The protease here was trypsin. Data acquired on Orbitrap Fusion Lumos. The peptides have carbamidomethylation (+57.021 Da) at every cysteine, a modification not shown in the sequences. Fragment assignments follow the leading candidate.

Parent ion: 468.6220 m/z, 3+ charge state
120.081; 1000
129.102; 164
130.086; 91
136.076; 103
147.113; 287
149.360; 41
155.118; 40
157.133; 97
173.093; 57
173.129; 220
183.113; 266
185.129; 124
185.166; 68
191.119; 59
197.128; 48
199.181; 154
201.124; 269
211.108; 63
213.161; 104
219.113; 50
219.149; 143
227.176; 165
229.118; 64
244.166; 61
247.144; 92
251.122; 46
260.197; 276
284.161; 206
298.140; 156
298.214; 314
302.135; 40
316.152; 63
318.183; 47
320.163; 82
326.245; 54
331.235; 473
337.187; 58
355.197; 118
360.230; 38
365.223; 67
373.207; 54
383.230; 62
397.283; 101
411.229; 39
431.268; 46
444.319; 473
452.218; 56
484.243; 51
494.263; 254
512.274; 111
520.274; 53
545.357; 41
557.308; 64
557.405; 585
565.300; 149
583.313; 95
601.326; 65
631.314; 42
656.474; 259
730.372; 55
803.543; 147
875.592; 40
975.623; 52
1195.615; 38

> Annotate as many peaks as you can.
147.113 is y1 +K; 260.197 is y2 +L; 331.235 is y3 +A; 444.319 is y4 +I; 557.405 is y5 +L; 656.474 is y6 +V; 803.543 is y7 +F; 975.623 is y9 +TA; 229.118 is b2 +EV; 316.152 is b3 +S; 601.326 is b6 +LTA; 129.102 is y1-18; 130.086 is y1-17; 211.108 is b2-18; 298.140 is b3-18; 411.229 is b4-18; 512.274 is b5-18; 583.313 is b6-18; 730.372 is b7-18; 201.124 is a2; 157.133 is internal IA-28; 173.093 is internal TA; 185.129 is internal IA; 185.166 is internal VL-28; 191.119 is internal AF-28; 199.181 is internal LI-28; 213.161 is internal VL; 219.113 is internal AF; 219.149 is internal FV-28; 227.176 is internal LI; 247.144 is internal FV; 298.214 is internal LIA; 318.183 is internal AFV; 320.163 is internal TAF; 326.245 is internal VLI; 360.230 is internal FVL; 373.207 is internal SLTA; 397.283 is internal VLIA; 431.268 is internal AFVL; 120.081 is imm F

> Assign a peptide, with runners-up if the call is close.
EVSLTAFVLIALK
Est. probability: 99%